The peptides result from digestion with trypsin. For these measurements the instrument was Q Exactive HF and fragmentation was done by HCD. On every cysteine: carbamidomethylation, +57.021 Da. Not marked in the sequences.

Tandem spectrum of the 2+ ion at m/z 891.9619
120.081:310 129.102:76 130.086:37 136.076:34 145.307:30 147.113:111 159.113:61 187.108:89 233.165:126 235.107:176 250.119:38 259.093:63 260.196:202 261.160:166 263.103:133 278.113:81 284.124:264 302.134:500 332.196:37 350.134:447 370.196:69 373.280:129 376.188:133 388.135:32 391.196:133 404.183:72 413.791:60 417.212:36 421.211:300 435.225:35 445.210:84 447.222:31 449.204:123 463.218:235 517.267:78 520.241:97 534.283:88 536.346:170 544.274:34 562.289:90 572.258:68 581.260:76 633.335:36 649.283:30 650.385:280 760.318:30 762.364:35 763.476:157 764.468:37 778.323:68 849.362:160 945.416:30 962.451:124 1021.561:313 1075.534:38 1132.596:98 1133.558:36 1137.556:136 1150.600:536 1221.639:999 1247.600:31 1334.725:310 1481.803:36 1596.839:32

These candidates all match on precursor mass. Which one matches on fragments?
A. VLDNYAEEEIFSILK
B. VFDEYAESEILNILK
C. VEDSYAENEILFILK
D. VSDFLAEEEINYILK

Answer: D (VSDFLAEEEINYILK). b and y ions matched: 3 for A, 3 for B, 3 for C and 20 for D.

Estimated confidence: 99%
Fragment matches:
y10: 1221.639
y9: 1150.600
b3: 302.134
internal SDF: 350.134
y8: 1021.561
F immonium: 120.081
y11: 1334.725
a4: 421.211
y5: 650.385
b3-H2O: 284.124
internal SDFL: 463.218
y2: 260.196
internal DF-CO: 235.107
y4: 536.346
internal FL: 261.160
y6: 763.476
internal INY: 391.196
internal DF: 263.103
internal DFL: 376.188
y3: 373.280
internal FL-CO: 233.165
b4: 449.204
y1: 147.113
y9-H2O: 1132.596
internal EINY: 520.241
b5: 562.289
b2: 187.108
internal NY: 278.113
y1-H2O: 129.102
internal EE: 259.093
a2: 159.113
internal NY-CO: 250.119
y1-NH3: 130.086
internal FLA: 332.196
b6: 633.335
y12: 1481.803
b10: 1133.558
b7: 762.364
b5-H2O: 544.274
Y immonium: 136.076
internal EEE: 388.135
y13: 1596.839
b11: 1247.600
internal DFLA: 447.222